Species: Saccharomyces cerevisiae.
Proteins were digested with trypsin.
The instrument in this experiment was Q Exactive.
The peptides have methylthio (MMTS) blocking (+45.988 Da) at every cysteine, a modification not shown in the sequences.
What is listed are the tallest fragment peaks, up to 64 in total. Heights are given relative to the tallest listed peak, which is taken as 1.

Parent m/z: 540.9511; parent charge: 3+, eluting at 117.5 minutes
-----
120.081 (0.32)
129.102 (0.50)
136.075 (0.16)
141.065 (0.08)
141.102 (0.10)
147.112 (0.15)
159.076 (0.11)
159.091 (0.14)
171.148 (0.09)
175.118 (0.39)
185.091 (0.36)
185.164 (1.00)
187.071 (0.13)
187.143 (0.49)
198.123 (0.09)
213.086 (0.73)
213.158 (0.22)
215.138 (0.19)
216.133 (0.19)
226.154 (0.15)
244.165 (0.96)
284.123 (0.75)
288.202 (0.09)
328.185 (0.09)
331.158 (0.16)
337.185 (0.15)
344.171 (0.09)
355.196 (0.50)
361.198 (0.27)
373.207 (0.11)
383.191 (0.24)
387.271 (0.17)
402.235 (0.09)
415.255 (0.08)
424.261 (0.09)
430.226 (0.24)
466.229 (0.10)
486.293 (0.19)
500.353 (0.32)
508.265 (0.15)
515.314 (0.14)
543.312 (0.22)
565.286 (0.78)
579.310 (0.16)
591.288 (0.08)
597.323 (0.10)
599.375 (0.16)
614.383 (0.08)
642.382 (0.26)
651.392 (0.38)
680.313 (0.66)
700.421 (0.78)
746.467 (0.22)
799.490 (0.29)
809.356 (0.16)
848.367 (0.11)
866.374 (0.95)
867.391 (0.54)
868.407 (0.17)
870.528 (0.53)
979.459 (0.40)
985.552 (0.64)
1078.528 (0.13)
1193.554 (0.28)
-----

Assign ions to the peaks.
120.081 imm. F | 159.091 imm. W | 175.118 y1 | 185.164 a2 | 213.158 b2 | 328.185 DVL internal | 331.158 SKD internal | 344.171 y2-NH3 | 361.198 y2 | 430.226 VSKD internal | 508.265 y3 | 515.314 a5 | 543.312 b5 | 565.286 y4 | 614.383 a6 | 642.382 b6 | 680.313 y5 | 809.356 y6 | 848.367 y7-H2O | 866.374 y7 | 979.459 y8 | 1078.528 y9 | 1193.554 y10

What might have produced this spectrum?
- LVSKDVLGEDGFWR: 0.99

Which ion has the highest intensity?
Ion: a2. m/z: 185.164. Corresponds to the first 2 residues (LV), charge 1+, minus CO.

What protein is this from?
High-affinity methionine permease (MUP1, P50276), residues 523 to 536.